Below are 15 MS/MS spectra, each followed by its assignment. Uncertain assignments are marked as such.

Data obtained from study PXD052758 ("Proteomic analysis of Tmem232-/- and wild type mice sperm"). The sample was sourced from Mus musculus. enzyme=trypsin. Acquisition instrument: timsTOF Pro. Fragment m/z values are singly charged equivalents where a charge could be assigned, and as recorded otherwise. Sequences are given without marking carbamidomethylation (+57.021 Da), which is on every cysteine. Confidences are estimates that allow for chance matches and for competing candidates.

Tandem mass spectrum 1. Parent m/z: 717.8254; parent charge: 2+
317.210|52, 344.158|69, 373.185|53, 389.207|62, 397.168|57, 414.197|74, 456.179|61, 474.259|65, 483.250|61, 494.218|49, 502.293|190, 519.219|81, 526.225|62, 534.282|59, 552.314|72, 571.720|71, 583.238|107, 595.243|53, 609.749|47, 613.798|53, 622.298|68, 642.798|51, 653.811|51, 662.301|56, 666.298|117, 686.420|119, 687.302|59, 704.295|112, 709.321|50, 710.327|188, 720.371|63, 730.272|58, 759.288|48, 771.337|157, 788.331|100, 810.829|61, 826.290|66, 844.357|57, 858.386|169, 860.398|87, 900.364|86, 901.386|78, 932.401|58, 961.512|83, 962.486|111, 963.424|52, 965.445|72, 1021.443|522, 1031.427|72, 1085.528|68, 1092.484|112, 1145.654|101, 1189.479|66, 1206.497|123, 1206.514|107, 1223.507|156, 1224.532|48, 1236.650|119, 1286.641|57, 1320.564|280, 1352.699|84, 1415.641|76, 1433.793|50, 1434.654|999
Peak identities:
- 771.337: y6
- 900.364: y7 +E
- 519.219: y8++ +H
- 1223.507: y9 +W
- 1320.564: y10 +P
- 534.282: b4
- 1206.497: y9-NH3
Leading candidate: LPWHEAETYCK as its M+1 isotope
Match probability: 0.80

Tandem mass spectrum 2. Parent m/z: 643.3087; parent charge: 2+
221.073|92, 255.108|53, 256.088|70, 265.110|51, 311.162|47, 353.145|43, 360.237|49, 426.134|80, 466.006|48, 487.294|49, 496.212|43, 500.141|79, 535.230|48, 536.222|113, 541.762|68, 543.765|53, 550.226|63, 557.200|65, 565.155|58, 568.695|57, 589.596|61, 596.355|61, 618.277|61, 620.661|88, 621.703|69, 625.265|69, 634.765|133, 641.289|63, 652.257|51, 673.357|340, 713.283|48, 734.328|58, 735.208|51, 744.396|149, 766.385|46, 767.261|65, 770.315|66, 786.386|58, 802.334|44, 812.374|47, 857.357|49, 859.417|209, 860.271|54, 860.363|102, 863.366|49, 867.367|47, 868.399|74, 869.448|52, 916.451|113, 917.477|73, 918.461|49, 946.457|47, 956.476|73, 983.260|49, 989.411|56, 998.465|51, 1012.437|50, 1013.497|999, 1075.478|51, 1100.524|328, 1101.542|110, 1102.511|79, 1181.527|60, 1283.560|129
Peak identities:
- 487.294: y4
- 673.357: y6 +GE
- 744.396: y7 +A
- 859.417: y8 +D
- 916.451: y9 +G
- 1013.497: y10 +P
- 1100.524: y11 +S
- 541.762: y11-H2O++
- 255.108: b3-H2O
- 256.088: b3-NH3
- 353.145: b4-NH3
- 652.257: b8-H2O
Leading candidate: NASPGDAGEQAIR
Match probability: 0.99
Mods: none; Monoisotopic mass: 1284.6058 Da; Precursor mass error: -2.3 ppm

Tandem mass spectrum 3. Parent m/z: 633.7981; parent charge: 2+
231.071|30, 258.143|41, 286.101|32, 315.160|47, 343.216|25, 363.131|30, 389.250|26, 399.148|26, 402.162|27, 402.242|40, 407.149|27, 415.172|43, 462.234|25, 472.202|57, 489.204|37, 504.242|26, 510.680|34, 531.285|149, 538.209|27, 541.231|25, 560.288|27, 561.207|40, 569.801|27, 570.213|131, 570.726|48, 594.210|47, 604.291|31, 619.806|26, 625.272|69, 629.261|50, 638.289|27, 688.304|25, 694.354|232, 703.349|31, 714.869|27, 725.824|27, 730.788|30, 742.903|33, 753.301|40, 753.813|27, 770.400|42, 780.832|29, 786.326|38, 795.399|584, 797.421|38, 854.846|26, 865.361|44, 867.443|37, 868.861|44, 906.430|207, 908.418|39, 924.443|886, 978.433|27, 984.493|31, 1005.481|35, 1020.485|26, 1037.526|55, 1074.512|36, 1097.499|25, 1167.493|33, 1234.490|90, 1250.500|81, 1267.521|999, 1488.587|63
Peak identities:
- 402.242: y3 +NIR
- 531.285: y4 +E
- 694.354: y5 +Y
- 795.399: y6 +T
- 924.443: y7 +E
- 1037.526: y8 +I
- 472.202: b5
- 865.361: b8 +TYE
- 906.430: y7-H2O
- 1020.485: y8-NH3
Leading candidate: GGDIETYENIR
Match probability: 0.99
Mods: none; Monoisotopic mass: 1265.5888 Da; Precursor mass error: -5.6 ppm

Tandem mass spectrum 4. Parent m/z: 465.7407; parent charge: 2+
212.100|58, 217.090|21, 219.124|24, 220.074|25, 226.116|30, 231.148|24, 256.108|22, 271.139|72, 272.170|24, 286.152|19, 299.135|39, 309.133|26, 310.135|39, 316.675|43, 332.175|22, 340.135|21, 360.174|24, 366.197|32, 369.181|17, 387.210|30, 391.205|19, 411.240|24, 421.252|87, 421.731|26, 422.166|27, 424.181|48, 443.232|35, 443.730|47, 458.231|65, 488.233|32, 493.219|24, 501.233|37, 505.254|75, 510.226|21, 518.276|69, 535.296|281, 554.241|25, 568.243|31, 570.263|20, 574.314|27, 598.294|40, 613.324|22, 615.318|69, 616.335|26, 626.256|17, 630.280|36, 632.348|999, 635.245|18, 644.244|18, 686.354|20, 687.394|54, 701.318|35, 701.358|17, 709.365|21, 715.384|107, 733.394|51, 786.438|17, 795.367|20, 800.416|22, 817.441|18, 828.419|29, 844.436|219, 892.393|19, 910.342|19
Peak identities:
- 421.252: y3 +FVR
- 535.296: y4 +N
- 632.348: y5 +P
- 316.675: y5++
- 733.394: y6 +T
- 299.135: b3 +NT(-18.01)T
- 510.226: b5 +PN
- 518.276: y4-NH3
- 615.318: y5-NH3
- 715.384: y6-H2O
- 271.139: a3
- 212.100: PN internal
Leading candidate: NT(-18.01)TPNFVR
Match probability: 0.80
Other possibilities: NTT(-18.01)PNFVR (0.10)

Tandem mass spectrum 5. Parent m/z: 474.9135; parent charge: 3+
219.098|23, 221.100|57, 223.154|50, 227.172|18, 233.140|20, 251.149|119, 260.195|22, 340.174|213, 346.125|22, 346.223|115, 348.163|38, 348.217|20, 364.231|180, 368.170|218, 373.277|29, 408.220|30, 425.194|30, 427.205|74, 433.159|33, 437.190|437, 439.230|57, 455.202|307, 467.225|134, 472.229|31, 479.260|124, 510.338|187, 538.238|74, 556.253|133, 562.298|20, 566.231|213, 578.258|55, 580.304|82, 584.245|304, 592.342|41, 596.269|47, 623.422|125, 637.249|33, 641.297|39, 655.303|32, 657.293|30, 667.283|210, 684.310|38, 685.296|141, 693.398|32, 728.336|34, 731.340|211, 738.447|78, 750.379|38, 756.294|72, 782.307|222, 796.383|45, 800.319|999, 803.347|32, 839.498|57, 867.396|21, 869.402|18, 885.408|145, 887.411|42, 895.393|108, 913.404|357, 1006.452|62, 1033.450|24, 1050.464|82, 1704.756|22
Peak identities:
- 260.195: y2 +LK
- 373.277: y3 +I
- 510.338: y4 +H
- 623.422: y5 +I
- 738.447: y6 +D
- 839.498: y7 +T
- 221.100: b2 +(+26.02)-HG
- 368.170: b3 +F
- 455.202: b4 +S
- 584.245: b5 +E
- 685.296: b6 +T
- 800.319: b7 +D
- 913.404: b8 +I
- 1050.464: b9 +H
- 437.190: b4-H2O
- 219.098: b4-H2O++
- 566.231: b5-H2O
- 667.283: b6-H2O
- 782.307: b7-H2O
- 895.393: b8-H2O
- 340.174: a3
- 427.205: a4
- 556.253: a5
- 657.293: a6
- 885.408: a8
- 223.154: IH-CO internal
- 251.149: IH internal
- 346.125: ETD internal
- 364.231: IHI internal
- 433.159: SETD internal
- 467.225: TDIH internal
- 479.260: DIHI internal
Leading candidate: (+26.02)-HGFSETDIHILK
Match probability: 0.90
Mods: an acetaldehyde adduct on the N-terminus; Monoisotopic mass: 1421.7303 Da; Precursor mass error: -8.2 ppm

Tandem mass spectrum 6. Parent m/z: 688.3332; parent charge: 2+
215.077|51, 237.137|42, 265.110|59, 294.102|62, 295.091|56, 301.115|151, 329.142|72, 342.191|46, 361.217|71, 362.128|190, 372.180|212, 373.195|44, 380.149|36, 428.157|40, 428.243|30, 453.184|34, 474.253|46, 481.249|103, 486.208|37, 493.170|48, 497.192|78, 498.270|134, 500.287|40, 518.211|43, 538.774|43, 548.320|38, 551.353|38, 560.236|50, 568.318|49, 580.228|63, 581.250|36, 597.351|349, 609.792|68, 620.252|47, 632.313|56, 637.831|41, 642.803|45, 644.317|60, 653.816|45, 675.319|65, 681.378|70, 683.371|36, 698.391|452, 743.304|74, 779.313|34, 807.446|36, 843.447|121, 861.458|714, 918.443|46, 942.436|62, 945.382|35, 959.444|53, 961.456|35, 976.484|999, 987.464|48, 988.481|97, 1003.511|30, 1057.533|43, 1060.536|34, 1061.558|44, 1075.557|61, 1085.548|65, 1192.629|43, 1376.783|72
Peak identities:
- 361.217: y3 +SVR
- 498.270: y4 +H
- 597.351: y5 +V
- 698.391: y6 +T
- 861.458: y7 +Y
- 976.484: y8 +D
- 1075.557: y9 +V
- 301.115: b3 +AN(+0.98)N
- 779.313: b7
- 481.249: y4-NH3
- 681.378: y6-NH3
- 843.447: y7-H2O
- 959.444: y8-NH3
- 1057.533: y9-H2O
- 497.192: b5-H2O
- 237.137: VH internal
Leading candidate: AN(+0.98)NVDYTVHSVR
Match probability: 0.50
Other possibilities: ANN(+0.98)VDYTVHSVR (0.45)

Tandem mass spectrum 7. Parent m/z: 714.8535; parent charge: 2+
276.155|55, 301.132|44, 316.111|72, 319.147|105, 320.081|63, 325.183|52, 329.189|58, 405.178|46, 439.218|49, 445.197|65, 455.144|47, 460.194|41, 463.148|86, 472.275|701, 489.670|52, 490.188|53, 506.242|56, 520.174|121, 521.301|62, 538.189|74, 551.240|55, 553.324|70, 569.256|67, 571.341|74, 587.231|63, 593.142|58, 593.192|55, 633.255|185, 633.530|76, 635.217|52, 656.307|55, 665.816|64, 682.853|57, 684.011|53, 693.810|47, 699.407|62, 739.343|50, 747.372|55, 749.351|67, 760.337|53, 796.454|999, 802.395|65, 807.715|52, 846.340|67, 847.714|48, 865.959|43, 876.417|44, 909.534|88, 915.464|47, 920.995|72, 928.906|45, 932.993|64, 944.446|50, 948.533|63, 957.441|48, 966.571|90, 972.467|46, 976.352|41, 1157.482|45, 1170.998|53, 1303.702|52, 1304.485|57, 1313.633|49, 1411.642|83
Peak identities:
- 276.155: y2 +EK
- 472.275: y4 +PV
- 571.341: y5 +V
- 699.407: y6 +Q
- 796.454: y7 +P
- 909.534: y8 +I
- 966.571: y9 +G
- 316.111: b3 +AED
- 463.148: b4 +M(+15.99)
- 520.174: b5 +G
- 633.255: b6 +I
- 957.441: b9 +PQV
- 553.324: y5-H2O
- 948.533: y9-H2O
- 569.256: b6-CH4SO
- 682.853: precursor-CH4SO++
Leading candidate: AEDM(+15.99)GIPQVPVEK
Match probability: 0.99
Mods: oxidation on M4; Monoisotopic mass: 1427.6966 Da; Precursor mass error: -2.9 ppm

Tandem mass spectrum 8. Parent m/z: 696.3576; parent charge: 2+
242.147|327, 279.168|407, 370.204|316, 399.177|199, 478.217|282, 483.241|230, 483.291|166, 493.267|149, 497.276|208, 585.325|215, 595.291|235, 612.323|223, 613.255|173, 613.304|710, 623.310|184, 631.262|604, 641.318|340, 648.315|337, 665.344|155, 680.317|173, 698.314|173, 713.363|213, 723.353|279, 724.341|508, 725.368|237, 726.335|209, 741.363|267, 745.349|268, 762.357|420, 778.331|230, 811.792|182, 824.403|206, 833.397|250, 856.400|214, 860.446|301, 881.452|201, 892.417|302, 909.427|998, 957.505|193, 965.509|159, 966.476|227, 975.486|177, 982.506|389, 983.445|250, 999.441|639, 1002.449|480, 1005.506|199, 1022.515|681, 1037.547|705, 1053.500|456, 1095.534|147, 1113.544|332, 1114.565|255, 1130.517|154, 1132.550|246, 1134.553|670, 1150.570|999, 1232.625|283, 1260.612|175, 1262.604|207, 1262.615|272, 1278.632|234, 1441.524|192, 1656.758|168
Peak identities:
- 279.168: y2 +FI
- 648.315: y5 +HTM
- 762.357: y6 +N
- 909.427: y7 +F
- 1022.515: y8 +L
- 1150.570: y9 +Q
- 1278.632: y10 +Q
- 242.147: b2 +LQ
- 370.204: b3 +Q
- 483.291: b4 +L
- 881.452: b7 +FNH
- 982.506: b8 +T
- 1113.544: b9 +M
- 1260.612: b10 +F
- 1132.550: y9-H2O
- 483.241: b8-NH3++
- 1095.534: b9-H2O
- 1232.625: a10
- 399.177: FNH internal
Leading candidate: LQQLFNHTMFI
Match probability: 0.99
Mods: none; Monoisotopic mass: 1390.7067 Da; Precursor mass error: -4.4 ppm

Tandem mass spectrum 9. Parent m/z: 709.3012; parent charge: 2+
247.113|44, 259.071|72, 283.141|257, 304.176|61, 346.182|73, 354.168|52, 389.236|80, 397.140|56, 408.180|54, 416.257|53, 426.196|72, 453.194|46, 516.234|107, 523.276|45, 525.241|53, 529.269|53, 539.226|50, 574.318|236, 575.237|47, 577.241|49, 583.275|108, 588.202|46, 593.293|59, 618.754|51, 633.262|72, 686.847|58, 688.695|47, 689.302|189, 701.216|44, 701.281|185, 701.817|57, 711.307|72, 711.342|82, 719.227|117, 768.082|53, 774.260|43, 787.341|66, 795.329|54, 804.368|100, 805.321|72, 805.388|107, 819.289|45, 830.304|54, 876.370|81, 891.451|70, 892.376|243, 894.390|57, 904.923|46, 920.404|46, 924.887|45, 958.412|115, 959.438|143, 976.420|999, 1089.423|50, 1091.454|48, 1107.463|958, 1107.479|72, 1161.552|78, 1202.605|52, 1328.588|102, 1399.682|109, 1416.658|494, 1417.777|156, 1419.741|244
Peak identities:
- 389.236: y3 +LEK
- 574.318: y5 +GQ
- 804.368: y7 +DD
- 976.420: y9 +GD
- 1107.463: y10 +M
- 787.341: y7-NH3
- 958.412: y9-H2O
- 618.754: y11-H2O++
- 283.141: a2
Leading candidate: YFMGDDDGQLEK
Match probability: 0.85
Mods: none; Monoisotopic mass: 1416.5867 Da; Precursor mass error: +0.8 ppm

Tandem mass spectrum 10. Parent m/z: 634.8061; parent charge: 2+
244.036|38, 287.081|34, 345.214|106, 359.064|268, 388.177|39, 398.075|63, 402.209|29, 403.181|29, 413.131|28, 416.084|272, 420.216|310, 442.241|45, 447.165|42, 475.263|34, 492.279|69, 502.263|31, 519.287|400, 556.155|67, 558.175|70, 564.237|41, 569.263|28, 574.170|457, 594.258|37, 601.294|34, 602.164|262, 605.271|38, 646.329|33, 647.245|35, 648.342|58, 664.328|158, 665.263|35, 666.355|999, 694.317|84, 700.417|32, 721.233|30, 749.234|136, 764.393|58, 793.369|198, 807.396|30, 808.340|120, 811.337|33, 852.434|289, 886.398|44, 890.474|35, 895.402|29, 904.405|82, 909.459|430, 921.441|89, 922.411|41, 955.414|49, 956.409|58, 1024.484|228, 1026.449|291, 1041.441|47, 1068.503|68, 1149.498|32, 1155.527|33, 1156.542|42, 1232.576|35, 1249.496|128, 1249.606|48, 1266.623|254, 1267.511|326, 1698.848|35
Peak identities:
- 345.214: y3 +PTK
- 492.279: y4 +F
- 664.328: y6 +GD
- 793.369: y7 +E
- 1068.503: y9 +FQ
- 1155.527: y10 +S
- 904.405: y8-NH3
- 569.263: y10-H2O++
Leading candidate: LSFQEGDFPTK
Match probability: 0.90
Mods: none; Monoisotopic mass: 1267.6085 Da; Precursor mass error: -8.5 ppm

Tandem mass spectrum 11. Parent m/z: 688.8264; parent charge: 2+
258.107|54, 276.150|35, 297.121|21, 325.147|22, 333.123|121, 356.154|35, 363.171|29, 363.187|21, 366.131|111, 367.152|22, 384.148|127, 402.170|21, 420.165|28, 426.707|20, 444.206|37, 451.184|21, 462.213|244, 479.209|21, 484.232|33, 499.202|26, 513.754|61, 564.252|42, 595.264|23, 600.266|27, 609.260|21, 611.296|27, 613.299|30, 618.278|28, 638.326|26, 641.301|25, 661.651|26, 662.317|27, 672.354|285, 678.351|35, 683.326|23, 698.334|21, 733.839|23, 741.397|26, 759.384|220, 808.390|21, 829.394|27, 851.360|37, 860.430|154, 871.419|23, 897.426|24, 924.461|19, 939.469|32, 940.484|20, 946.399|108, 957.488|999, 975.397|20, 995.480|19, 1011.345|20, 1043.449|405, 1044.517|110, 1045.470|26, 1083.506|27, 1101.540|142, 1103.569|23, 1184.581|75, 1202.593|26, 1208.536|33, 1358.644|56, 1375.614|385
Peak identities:
- 276.150: y2 +EK
- 462.213: y4 +N(+0.98)A
- 672.354: y6 +PI
- 759.384: y7 +S
- 860.430: y8 +T
- 957.488: y9 +P
- 1044.517: y10 +S
- 1101.540: y11 +G
- 1202.593: y12 +T
- 420.165: b5
- 618.278: b7 +PT
- 444.206: y4-H2O
- 939.469: y9-H2O
- 513.754: y10-H2O++
- 1184.581: y12-H2O
- 258.107: b3-H2O
- 600.266: b7-H2O
- 897.426: b10-H2O
- 1083.506: b12-H2O
Leading candidate: SSTGSPTSPIN(+0.98)AEK
Match probability: 0.95
Mods: deamidation on N11; Monoisotopic mass: 1375.6467 Da; Precursor mass error: -6.1 ppm

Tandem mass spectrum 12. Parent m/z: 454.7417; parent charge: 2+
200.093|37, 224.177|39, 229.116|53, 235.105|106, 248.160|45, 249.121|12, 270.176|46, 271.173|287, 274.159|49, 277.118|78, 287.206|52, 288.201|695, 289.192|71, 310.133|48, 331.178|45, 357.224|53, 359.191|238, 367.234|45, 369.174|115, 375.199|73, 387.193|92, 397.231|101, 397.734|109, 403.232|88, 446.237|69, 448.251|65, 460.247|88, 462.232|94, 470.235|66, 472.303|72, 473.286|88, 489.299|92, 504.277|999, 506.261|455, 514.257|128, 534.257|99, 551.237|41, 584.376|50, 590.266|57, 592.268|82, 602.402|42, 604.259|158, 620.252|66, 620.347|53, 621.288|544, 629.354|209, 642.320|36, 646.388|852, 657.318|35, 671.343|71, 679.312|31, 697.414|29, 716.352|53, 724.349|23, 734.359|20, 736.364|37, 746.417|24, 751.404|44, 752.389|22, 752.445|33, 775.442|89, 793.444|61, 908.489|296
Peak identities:
- 288.201: y2 +LR
- 403.232: y3 +D
- 506.261: b4
- 621.288: b5 +D
- 734.359: b6 +L
- 271.173: y2-NH3
- 604.259: b5-NH3
- 716.352: b6-H2O
- 446.237: precursor-NH3++
- 908.489: precursor
Leading candidate: (+26.02)-YTKSDLR
Match probability: 0.35

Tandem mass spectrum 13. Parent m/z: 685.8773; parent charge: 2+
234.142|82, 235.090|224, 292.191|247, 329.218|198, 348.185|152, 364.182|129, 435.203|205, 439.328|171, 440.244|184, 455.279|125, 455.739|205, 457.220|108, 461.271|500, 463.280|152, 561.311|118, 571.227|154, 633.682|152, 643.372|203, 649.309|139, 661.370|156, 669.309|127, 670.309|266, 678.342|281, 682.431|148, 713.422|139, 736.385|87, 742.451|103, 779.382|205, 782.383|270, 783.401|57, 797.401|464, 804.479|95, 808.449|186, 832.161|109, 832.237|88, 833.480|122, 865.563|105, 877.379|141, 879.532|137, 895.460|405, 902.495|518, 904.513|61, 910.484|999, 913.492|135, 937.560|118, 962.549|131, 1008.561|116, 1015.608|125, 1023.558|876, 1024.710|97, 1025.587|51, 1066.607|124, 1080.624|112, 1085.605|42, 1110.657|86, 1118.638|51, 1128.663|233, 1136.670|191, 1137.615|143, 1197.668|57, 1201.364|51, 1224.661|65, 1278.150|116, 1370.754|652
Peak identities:
- 234.142: y2 +SK
- 571.227: y5 +D(+21.98)EA
- 797.401: y7 +IL
- 910.484: y8 +L
- 455.739: y8++
- 1023.558: y9 +L
- 1136.670: y10 +L
- 348.185: b3 +SFL
- 461.271: b4 +L
- 1137.615: b10
- 1224.661: b11 +S
- 779.382: y7-H2O
- 1118.638: y10-H2O
- 364.182: ILD(+21.98) internal
Leading candidate: SFLLLILDEASK plus a sodium ion in place of a proton (+21.982 Da), site not determined
Match probability: 0.90

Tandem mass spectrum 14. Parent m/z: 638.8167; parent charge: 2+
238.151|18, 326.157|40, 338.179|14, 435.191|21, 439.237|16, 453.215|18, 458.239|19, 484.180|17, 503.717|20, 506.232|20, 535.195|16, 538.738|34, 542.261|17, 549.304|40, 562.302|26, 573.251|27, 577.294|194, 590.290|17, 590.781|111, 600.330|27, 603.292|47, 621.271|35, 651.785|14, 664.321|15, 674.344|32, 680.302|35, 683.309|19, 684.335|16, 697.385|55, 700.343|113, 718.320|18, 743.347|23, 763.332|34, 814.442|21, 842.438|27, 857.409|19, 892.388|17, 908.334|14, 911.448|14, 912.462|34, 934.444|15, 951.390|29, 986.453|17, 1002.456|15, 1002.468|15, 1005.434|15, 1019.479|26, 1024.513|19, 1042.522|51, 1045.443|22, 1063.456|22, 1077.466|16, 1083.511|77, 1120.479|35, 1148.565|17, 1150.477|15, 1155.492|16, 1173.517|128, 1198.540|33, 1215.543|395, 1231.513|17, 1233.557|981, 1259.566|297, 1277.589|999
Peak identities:
- 435.191: y3 +CQK
- 506.232: y4 +A
- 603.292: y5 +P
- 700.343: y6 +P
- 934.444: y8 +PH
- 577.294: b4
- 674.344: b5 +P
- 842.438: b7 +PA
- 1002.468: b8 +C
- 683.309: y6-NH3
- 326.157: b2-NH3
- 549.304: a4
- 814.442: a7
Leading candidate: WRPHPPACQK
Match probability: 0.90
Mods: only the fixed ones; Monoisotopic mass: 1275.6295 Da; Precursor mass error: -8.3 ppm

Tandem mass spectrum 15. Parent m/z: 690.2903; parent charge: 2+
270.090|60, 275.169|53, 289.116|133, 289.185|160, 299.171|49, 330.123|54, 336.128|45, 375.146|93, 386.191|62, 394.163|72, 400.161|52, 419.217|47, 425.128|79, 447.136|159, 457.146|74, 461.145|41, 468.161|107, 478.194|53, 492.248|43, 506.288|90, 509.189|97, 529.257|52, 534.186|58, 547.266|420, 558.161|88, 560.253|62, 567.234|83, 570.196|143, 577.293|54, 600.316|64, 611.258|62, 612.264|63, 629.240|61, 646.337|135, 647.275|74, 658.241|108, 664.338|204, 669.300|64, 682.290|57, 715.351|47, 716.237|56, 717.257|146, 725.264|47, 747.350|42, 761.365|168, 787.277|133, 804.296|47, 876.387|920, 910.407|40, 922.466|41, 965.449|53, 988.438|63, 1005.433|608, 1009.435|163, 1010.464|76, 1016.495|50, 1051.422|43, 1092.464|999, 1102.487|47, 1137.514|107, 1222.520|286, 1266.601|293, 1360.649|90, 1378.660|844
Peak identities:
- 289.185: y3 +AAK
- 547.266: y5 +EE
- 646.337: y6 +V
- 761.365: y7 +D
- 876.387: y8 +D
- 1005.433: y9 +E
- 1092.464: y10 +S
- 611.258: y11++ +E
- 375.146: b4
- 529.257: y5-H2O
- 716.237: b7-H2O
- 447.136: SEDD internal
- 461.145: ESED internal
Leading candidate: SAESEDDVEEAAK
Match probability: 0.99
Mods: none; Monoisotopic mass: 1378.5736 Da; Precursor mass error: -5.5 ppm